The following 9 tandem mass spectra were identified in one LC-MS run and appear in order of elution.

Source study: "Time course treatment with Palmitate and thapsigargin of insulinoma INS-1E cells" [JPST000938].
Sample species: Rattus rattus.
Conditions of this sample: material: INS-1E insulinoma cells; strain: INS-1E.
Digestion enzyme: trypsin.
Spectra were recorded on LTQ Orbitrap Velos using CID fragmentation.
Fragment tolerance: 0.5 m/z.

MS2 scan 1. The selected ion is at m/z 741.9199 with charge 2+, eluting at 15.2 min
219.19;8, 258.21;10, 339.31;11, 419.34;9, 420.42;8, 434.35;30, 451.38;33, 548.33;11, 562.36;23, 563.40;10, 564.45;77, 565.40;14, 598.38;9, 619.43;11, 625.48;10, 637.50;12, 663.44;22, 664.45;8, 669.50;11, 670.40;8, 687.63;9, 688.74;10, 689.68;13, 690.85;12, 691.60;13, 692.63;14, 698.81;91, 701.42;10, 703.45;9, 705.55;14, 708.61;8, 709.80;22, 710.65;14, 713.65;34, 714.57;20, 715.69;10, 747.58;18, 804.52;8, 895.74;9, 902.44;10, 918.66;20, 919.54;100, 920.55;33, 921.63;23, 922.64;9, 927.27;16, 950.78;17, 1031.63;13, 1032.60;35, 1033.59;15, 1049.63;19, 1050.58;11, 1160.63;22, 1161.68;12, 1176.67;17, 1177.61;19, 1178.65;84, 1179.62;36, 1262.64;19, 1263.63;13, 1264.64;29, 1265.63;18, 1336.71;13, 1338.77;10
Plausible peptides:
* [+304.2054]-EQGQGDLK[+304.2054], probability 0.99
Precursor mass error: -3.2 ppm
Matched intensity: 38%
Cleavages seen: 7 of 7
Fragment matches:
| m/z | ion |
|---|---|
| 434.35 | b1+ |
| 451.38 | y1+ |
| 562.36 | b2+ |
| 563.40 | b2+ iso1 |
| 564.45 | y2+ |
| 565.40 | y2+ iso1 |
| 619.43 | b3+ |
| 747.58 | b4+ |
| 804.52 | b5+ |
| 902.44 | b6-NH3+ |
| 919.54 | b6+ |
| 920.55 | b6+ iso1 |
| 921.63 | y6+ |
| 922.64 | y6+ iso1 |
| 1031.63 | y7-H2O+ |
| 1032.60 | b7+ |
| 1033.59 | b7+ iso1 |
| 1049.63 | y7+ |
| 1050.58 | y7+ iso1 |

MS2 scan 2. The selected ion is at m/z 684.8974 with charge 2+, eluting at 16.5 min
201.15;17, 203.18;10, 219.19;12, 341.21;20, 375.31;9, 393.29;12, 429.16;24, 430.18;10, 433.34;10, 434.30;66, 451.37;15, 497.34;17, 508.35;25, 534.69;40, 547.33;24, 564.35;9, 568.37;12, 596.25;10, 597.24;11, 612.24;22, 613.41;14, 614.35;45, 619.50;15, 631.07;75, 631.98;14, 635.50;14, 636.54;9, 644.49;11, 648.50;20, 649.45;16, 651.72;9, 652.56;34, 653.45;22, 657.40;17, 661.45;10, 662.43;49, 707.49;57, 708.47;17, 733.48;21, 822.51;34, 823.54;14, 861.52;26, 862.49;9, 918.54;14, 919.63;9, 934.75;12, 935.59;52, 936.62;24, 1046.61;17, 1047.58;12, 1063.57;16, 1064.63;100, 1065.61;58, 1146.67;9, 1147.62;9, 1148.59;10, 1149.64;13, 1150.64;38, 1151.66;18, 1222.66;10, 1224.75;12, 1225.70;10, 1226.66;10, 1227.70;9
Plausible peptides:
* [+304.2054]-EIDAQGK[+304.2054], probability 0.99
Precursor mass error: -4.9 ppm
Matched intensity: 34%
Cleavages seen: 6 of 6
Fragment matches:
| m/z | ion |
|---|---|
| 433.34 | y1-H2O+ |
| 434.30 | b1+ |
| 451.37 | y1+ |
| 508.35 | y2+ |
| 547.33 | b2+ |
| 644.49 | b3-H2O+ |
| 662.43 | b3+ |
| 707.49 | y4+ |
| 708.47 | y4+ iso1 |
| 733.48 | b4+ |
| 822.51 | y5+ |
| 823.54 | y5+ iso1 |
| 861.52 | b5+ |
| 862.49 | b5+ iso1 |
| 918.54 | b6+ |
| 919.63 | b6+ iso1 |
| 935.59 | y6+ |
| 936.62 | y6+ iso1 |

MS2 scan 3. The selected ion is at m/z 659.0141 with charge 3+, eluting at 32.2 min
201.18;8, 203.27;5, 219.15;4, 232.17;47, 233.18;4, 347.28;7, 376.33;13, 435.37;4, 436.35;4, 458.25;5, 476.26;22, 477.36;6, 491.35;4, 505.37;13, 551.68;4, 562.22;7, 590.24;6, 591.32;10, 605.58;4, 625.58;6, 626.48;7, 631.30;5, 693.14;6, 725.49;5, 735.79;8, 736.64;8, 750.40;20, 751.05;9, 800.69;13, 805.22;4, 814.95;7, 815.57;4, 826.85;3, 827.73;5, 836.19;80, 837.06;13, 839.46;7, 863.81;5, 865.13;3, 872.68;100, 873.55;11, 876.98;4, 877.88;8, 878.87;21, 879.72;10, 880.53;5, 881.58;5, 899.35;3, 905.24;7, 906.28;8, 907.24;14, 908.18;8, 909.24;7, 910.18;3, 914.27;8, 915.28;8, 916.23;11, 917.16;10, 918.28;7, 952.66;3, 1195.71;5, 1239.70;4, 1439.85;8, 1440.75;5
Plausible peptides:
* [+304.2054]-AEGYNLK[+304.2054]DEDGR, probability 0.99
Precursor mass error: -3.2 ppm
Matched intensity: 42%
Cleavages seen: 9 of 11
Fragment matches:
| m/z | ion |
|---|---|
| 232.17 | y2+ |
| 347.28 | y3+ |
| 376.33 | b1+ |
| 458.25 | y4-H2O+ |
| 476.26 | y4+ |
| 505.37 | b2+ |
| 591.32 | y5+ |
| 693.14 | b7++ |
| 725.49 | b4+ |
| 735.79 | y10++ |
| 750.40 | b8++ |
| 800.69 | y11++ |
| 814.95 | b9++ |
| 839.46 | b5+ |
| 872.68 | b10++ |
| 952.66 | b6+ |

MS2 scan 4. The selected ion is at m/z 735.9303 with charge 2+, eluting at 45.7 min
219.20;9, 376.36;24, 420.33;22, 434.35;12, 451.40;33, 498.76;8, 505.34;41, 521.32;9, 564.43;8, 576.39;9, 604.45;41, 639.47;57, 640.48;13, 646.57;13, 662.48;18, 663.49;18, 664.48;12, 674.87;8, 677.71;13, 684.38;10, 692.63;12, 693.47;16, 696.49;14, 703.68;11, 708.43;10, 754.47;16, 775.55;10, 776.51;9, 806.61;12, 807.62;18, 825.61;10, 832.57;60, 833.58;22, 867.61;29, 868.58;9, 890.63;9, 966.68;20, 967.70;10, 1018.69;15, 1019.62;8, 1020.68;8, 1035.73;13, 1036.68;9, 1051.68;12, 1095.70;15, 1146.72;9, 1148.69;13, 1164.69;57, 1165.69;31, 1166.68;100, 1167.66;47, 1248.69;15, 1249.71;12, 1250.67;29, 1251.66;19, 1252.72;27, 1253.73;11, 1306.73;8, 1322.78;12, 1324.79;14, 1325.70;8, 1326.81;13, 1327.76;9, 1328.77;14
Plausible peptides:
* [+304.2054]-AEVLDSTK[+304.2054], probability 0.99
Precursor mass error: -6.1 ppm
Matched intensity: 34%
Cleavages seen: 6 of 7
Fragment matches:
| m/z | ion |
|---|---|
| 376.36 | b1+ |
| 434.35 | y1-NH3+ or y5++ |
| 451.40 | y1+ |
| 505.34 | b2+ |
| 576.39 | a3+ |
| 604.45 | b3+ |
| 639.47 | y3+ |
| 640.48 | y3+ iso1 |
| 754.47 | y4+ |
| 832.57 | b5+ |
| 833.58 | b5+ iso1 |
| 867.61 | y5+ |
| 868.58 | y5+ iso1 |
| 966.68 | y6+ |
| 967.70 | y6+ iso1 |
| 1095.70 | y7+ |

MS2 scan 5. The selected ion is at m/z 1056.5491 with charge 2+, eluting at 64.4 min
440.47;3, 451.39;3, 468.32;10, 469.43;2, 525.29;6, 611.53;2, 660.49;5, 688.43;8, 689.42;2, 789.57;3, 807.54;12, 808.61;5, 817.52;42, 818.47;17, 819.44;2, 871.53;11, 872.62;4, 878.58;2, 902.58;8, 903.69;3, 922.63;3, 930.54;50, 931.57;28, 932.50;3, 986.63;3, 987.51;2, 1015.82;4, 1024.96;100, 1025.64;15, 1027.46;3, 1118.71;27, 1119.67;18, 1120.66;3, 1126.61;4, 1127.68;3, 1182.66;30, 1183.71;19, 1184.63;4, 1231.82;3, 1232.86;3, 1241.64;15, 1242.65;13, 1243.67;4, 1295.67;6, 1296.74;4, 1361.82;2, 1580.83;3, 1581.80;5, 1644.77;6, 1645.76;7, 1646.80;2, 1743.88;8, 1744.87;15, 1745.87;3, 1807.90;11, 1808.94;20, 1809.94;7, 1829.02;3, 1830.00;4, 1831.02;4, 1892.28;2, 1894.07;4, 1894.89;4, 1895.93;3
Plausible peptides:
* [+304.2054]-YGYEIPVDM[+15.9949]LC[+57.0215]K[+304.2054], probability 0.99
Precursor mass error: -2.7 ppm
Matched intensity: 48%
Cleavages seen: 10 of 11
Fragment matches:
| m/z | ion |
|---|---|
| 451.39 | y1+ |
| 468.32 | b1+ |
| 469.43 | b1+ iso1 |
| 525.29 | b2+ |
| 611.53 | y2+ |
| 660.49 | a3+ |
| 688.43 | b3+ |
| 689.42 | b3+ iso1 |
| 789.57 | a4+ |
| 817.52 | b4+ |
| 818.47 | b4+ iso1 |
| 871.53 | y4+ |
| 872.62 | y4+ iso1 |
| 902.58 | a5+ |
| 930.54 | b5+ |
| 931.57 | b5+ iso1 |
| 986.63 | y5+ |
| 987.51 | y5+ iso1 |
| 1027.46 | b6+ |
| 1126.61 | b7+ |
| 1127.68 | b7+ iso1 |
| 1182.66 | y7+ |
| 1183.71 | y7+ iso1 |
| 1241.64 | b8+ |
| 1242.65 | b8+ iso1 |
| 1295.67 | y8+ |
| 1296.74 | y8+ iso1 |

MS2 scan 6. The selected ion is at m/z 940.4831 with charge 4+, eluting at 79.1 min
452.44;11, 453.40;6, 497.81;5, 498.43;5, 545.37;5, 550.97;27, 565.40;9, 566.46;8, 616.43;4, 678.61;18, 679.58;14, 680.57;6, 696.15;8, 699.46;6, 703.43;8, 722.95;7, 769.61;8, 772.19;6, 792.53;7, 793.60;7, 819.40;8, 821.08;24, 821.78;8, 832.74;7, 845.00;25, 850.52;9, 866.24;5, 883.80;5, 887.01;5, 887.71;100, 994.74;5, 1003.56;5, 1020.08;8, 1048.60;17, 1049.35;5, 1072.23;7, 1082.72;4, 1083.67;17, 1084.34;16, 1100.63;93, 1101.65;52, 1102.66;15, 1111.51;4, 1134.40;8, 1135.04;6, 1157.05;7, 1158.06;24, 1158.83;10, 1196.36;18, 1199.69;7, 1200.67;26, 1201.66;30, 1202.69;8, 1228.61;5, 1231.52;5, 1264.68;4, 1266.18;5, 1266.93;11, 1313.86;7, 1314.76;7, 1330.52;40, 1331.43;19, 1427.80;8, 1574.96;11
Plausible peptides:
* [+304.2054]-RLHLGIPEAVFVEDVDAFM[+15.9949]AQPGNESADAALR, probability 0.99
Precursor mass error: -0.2 ppm
Matched intensity: 40%
Cleavages seen: 14 of 31
Fragment matches:
| m/z | ion |
|---|---|
| 497.81 | b6++ |
| 545.37 | y5+ |
| 550.97 | y11++ |
| 616.43 | y6+ |
| 696.15 | b10++ |
| 703.43 | y7+ |
| 769.61 | b11++ |
| 821.08 | b19+++ |
| 994.74 | b6+ |
| 1003.56 | y10+ |
| 1083.67 | b17++ |
| 1100.63 | y11+ |
| 1101.65 | y11+ iso1 |
| 1111.51 | y21++ |
| 1134.40 | b29+++ |
| 1157.05 | b18++ |
| 1158.06 | b30+++ |
| 1228.61 | y12+ |
| 1266.18 | b20++ |
| 1330.52 | b21++ |

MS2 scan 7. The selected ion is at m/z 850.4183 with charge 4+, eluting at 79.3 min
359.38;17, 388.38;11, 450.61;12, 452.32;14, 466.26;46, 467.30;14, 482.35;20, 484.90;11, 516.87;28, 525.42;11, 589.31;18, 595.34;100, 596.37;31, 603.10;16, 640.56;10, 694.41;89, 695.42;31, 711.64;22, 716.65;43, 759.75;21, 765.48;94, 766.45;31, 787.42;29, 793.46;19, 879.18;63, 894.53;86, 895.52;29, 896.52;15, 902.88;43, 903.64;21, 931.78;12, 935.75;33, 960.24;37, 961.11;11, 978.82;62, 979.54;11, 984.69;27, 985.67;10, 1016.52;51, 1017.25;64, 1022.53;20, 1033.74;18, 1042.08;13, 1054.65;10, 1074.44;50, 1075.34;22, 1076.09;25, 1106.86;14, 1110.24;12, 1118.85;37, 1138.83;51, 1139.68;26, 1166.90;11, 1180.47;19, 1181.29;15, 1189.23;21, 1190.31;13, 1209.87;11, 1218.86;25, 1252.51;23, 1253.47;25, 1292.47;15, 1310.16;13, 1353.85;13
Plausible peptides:
* [+304.2054]-M[+15.9949]HQVM[+15.9949]SIEEVERILDETQEAVEYQR, probability 0.99
Precursor mass error: +0.1 ppm
Matched intensity: 68%
Cleavages seen: 17 of 24
Fragment matches:
| m/z | ion |
|---|---|
| 359.38 | b3++ |
| 452.32 | b1+ |
| 466.26 | y3+ |
| 467.30 | y3+ iso1 |
| 482.35 | b5++ |
| 589.31 | b2+ |
| 595.34 | y4+ |
| 596.37 | y4+ iso1 |
| 694.41 | y5+ |
| 695.42 | y5+ iso1 |
| 711.64 | b9++ |
| 716.65 | b15+++ |
| 759.75 | b16+++ |
| 765.48 | y6+ |
| 766.45 | y6+ iso1 |
| 793.46 | b17+++ |
| 879.18 | b19+++ |
| 894.53 | y7+ |
| 895.52 | y7+ iso1 |
| 935.75 | b21+++ |
| 960.24 | b13++ |
| 978.82 | b22+++ |
| 1016.52 | b14++ |
| 1022.53 | y8+ |
| 1074.44 | b15++ |
| 1118.85 | y18++ |
| 1138.83 | b16++ |
| 1189.23 | b17++ |
| 1218.86 | y20++ |
| 1252.51 | y10+ |
| 1253.47 | b18++ |
| 1292.47 | y21++ |

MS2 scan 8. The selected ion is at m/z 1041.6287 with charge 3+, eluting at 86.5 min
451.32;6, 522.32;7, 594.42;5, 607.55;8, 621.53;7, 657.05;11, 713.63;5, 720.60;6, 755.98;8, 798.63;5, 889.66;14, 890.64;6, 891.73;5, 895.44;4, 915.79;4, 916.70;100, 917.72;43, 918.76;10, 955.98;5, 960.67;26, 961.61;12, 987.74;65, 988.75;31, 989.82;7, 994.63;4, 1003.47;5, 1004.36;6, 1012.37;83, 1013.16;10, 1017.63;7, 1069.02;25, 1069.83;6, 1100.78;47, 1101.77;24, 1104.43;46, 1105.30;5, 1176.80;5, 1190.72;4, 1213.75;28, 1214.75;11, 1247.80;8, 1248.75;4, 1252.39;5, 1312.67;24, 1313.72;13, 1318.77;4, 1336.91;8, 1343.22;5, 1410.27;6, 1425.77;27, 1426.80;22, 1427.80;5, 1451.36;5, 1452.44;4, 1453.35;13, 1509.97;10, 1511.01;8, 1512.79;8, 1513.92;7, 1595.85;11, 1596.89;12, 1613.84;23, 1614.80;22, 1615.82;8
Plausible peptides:
* [+304.2054]-EIDNLAGPVVLSTPAQLIAPVVVAK[+304.2054], probability 0.99
Precursor mass error: +2.1 ppm
Matched intensity: 79%
Cleavages seen: 14 of 24
Fragment matches:
| m/z | ion |
|---|---|
| 451.32 | y1+ |
| 522.32 | y2+ |
| 607.55 | y9++ or b9++ |
| 621.53 | y3+ |
| 657.05 | b10++ |
| 720.60 | y4+ |
| 798.63 | b13-H2O++ |
| 889.66 | b5+ |
| 890.64 | b5+ iso1 |
| 916.70 | y6+ |
| 917.72 | y6+ iso1 |
| 960.67 | b6+ |
| 961.61 | b6+ iso1 |
| 987.74 | y7+ |
| 988.75 | y7+ iso1 |
| 1012.37 | b17++ |
| 1017.63 | b7+ |
| 1069.02 | b18++ |
| 1100.78 | y8+ |
| 1101.77 | y8+ iso1 |
| 1104.43 | b19++ |
| 1213.75 | b9+ or y9+ |
| 1312.67 | b10+ |
| 1313.72 | b10+ iso1 |
| 1425.77 | b11+ |
| 1426.80 | b11+ iso1 |
| 1509.97 | y12+ |
| 1511.01 | y12+ iso1 |
| 1512.79 | b12+ |
| 1513.92 | b12+ iso1 |
| 1613.84 | b13+ |
| 1614.80 | b13+ iso1 |

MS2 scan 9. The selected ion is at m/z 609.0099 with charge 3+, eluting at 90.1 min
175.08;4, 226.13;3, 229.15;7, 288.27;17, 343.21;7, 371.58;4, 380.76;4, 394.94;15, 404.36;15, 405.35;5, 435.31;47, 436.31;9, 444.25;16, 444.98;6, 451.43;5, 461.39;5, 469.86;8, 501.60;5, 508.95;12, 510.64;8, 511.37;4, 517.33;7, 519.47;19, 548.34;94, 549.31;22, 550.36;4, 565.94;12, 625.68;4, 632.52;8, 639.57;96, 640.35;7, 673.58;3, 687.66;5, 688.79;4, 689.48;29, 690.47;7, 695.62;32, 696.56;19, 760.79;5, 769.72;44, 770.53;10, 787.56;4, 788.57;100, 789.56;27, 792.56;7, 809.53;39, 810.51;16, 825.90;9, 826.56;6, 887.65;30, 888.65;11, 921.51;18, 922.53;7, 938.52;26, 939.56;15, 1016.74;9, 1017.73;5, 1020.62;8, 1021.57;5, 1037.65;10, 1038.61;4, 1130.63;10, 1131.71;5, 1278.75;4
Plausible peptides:
* [+304.2054]-VLDGVVENFIM[+15.9949]LR, probability 0.99
Precursor mass error: -2.4 ppm
Matched intensity: 86%
Cleavages seen: 12 of 12
Fragment matches:
| m/z | ion |
|---|---|
| 175.08 | y1+ |
| 288.27 | y2+ |
| 394.94 | b5++ |
| 404.36 | b1+ |
| 435.31 | y3+ |
| 436.31 | y3+ iso1 |
| 444.25 | b6++ |
| 469.86 | y7++ |
| 508.95 | b7++ |
| 517.33 | b2+ |
| 519.47 | y8++ |
| 548.34 | y4+ |
| 549.31 | y4+ iso1 |
| 565.94 | b8++ |
| 632.52 | b3+ |
| 639.57 | b9++ |
| 689.48 | b4+ |
| 690.47 | b4+ iso1 |
| 695.62 | y5+ or b10++ |
| 769.72 | b11++ |
| 788.57 | b5+ |
| 789.56 | b5+ iso1 |
| 809.53 | y6+ |
| 810.51 | y6+ iso1 |
| 825.90 | b12++ |
| 887.65 | b6+ |
| 888.65 | b6+ iso1 |
| 921.51 | y7-NH3+ |
| 922.53 | y7-NH3+ iso1 |
| 938.52 | y7+ |
| 939.56 | y7+ iso1 |
| 1016.74 | b7+ |
| 1017.73 | b7+ iso1 |
| 1020.62 | y8-NH3+ |
| 1021.57 | y8-NH3+ iso1 |
| 1037.65 | y8+ |
| 1038.61 | y8+ iso1 |
| 1130.63 | b8+ |
| 1131.71 | b8+ iso1 |